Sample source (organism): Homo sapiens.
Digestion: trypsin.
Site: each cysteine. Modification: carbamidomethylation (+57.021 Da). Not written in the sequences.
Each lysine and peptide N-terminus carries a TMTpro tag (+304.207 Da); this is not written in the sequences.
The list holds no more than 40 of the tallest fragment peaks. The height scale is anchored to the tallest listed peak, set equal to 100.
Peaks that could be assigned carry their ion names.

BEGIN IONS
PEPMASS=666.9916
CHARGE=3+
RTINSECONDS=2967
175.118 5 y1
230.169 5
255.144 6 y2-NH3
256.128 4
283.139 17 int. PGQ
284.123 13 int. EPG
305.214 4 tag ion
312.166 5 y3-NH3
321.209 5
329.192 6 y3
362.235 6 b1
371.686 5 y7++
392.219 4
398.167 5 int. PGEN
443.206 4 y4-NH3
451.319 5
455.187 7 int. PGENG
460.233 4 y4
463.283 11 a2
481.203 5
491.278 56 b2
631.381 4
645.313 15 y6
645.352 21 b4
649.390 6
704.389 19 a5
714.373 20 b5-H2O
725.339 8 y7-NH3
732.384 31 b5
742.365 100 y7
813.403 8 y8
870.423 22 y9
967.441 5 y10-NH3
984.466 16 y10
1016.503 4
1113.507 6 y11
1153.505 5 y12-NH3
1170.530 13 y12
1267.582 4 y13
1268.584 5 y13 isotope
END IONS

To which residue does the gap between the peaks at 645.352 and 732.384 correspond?
The distance between the peaks is 87.032, which fits the residue mass of serine (S), 87.032.

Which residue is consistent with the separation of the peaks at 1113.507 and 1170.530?
The spacing of 57.023 matches glycine (G), whose residue mass is 57.021.

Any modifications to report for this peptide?
No reportable modification.

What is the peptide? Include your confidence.
* GEPGSPGENGAPGQMGPR, near certain, 99%

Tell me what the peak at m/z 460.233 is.
The annotation at m/z 460.233 is y4, which stands for the last 4 residues (MGPR), charge 1+.